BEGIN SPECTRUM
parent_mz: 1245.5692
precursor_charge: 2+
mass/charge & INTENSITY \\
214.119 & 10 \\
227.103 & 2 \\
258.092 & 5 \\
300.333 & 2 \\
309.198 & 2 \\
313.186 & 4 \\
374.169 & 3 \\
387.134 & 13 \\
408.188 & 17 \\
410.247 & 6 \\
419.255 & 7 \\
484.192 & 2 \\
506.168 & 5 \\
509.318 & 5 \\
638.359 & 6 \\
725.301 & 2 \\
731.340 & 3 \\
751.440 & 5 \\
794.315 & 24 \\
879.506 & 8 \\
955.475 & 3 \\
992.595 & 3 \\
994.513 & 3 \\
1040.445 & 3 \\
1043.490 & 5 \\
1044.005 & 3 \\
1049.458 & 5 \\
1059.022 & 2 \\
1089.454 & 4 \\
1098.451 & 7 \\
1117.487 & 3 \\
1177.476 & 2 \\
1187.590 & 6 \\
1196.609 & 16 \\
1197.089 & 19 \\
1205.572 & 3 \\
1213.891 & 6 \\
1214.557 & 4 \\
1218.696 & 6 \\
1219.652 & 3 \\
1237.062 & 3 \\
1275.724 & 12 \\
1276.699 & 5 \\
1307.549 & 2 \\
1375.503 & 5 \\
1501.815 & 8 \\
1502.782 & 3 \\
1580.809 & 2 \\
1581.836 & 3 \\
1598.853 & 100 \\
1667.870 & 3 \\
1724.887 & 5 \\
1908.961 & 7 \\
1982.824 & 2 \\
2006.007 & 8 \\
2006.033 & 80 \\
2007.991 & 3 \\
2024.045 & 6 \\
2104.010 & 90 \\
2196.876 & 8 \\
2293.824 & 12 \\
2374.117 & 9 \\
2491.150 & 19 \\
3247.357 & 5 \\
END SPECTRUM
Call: C(cam)PEPPSGS(ph)PPEGPEIQLEVTQR(+6)
Reliability: 0.98
PTMs: carbamidomethylation on C1, phosphorylation on S8 and a heavy SILAC label on R22
Calculated mass: 2489.1241 Da
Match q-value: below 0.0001
From protein: Pericentrin (PCNT, O95613)
Taxon: Homo sapiens
Precursor neutral mass: 2489.124 Da
Fragment ions: {"227.103": "PE internal", "258.092": "b(2)", "309.198": "y(2)", "387.134": "b(3)", "410.247": "y(3)", "484.192": "b(4)", "506.168": "PPSGS(ph) internal", "509.318": "y(4)", "638.359": "y(5)", "725.301": "b(7)", "751.440": "y(6)", "794.315": "b(8)-H3PO4", "879.506": "y(7)", "955.475": "y(17)^2", "992.595": "y(8)", "1043.490": "y(19)-H2O^2", "1044.005": "y(19)-NH3^2", "1117.487": "b(11)-H3PO4", "1196.609": "precursor-H3PO4^2", "1218.696": "y(10)", "1237.062": "precursor-NH3^2", "1275.724": "y(11)", "1501.815": "y(13)", "1580.809": "y(14)-H2O", "1581.836": "y(14)-NH3", "1598.853": "y(14)", "1667.870": "y(15)-H3PO4", "1724.887": "y(16)-H3PO4", "1908.961": "y(18)-H3PO4", "2006.033": "y(19)-H3PO4", "2104.010": "y(19)"}

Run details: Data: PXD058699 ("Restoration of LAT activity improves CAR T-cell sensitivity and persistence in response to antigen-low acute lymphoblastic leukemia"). Sample species: Homo sapiens. Proteolytic enzyme: trypsin. Acquired on Q Exactive HF-X. Peaks come from MaxQuant's processed lists, in which most multiply charged fragments are given as 1+.